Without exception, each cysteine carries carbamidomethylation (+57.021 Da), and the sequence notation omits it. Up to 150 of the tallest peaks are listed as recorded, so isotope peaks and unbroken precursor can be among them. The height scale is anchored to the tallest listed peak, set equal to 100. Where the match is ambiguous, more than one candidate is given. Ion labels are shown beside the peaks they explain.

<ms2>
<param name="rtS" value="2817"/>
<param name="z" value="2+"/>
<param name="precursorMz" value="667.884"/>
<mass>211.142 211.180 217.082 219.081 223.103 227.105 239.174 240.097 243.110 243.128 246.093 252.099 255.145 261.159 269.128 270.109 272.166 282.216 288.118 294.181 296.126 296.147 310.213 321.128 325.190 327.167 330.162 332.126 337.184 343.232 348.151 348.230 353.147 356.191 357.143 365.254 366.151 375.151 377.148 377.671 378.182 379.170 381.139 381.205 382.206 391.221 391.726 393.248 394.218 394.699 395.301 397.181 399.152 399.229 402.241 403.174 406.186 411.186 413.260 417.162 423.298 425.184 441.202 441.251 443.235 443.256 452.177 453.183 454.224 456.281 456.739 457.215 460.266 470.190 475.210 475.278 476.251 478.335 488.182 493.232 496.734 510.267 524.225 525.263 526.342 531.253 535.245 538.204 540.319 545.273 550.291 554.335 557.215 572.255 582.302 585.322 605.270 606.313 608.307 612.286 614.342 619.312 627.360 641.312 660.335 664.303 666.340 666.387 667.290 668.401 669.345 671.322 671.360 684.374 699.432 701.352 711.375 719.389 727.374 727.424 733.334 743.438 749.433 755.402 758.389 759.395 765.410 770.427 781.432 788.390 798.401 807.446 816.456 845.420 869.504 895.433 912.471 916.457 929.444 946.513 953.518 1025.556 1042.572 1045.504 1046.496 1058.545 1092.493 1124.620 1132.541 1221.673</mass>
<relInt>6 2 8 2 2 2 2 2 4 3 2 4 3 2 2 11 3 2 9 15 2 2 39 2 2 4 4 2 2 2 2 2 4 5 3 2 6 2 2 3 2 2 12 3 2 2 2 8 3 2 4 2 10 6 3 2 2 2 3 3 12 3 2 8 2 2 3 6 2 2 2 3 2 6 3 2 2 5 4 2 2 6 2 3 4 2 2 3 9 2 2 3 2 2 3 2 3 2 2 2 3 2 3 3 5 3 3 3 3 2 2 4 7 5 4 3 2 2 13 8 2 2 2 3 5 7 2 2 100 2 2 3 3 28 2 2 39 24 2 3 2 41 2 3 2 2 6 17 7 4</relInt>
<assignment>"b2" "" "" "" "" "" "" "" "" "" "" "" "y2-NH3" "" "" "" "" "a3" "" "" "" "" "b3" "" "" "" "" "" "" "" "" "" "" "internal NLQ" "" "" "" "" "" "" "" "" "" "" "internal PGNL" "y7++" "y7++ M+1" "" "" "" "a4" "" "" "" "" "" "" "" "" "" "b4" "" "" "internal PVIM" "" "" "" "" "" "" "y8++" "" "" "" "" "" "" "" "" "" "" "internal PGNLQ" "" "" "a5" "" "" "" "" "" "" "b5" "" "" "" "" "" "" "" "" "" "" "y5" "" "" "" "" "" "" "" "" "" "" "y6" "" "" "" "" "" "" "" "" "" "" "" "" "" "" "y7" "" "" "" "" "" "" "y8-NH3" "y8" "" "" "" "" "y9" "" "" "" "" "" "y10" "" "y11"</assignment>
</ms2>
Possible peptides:
1. IPVIMPGNLQPR	0.99
Theoretical neutral mass: 1333.7540 Da
Matched intensity: 40%
Bond coverage: 7 of 11
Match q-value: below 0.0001
Probable co-eluting peptide: EASEASSMFVFK/2 at m/z 666.81, with b3 = 288.118, y2 = 294.181, y3 = 393.248, b4 = 417.162, y4 = 540.319, y5 = 671.360, y6 = 758.389, y7 = 845.420, y8 = 916.457, y9 = 1045.504, y10 = 1132.541

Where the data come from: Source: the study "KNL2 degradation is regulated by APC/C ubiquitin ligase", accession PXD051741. This sample is of Arabidopsis thaliana origin. Conditions of this sample: extract: IgG bead affinity purification, in-gel tryptic digest. Peptides were produced with trypsin as the protease. Which instrument? maXis.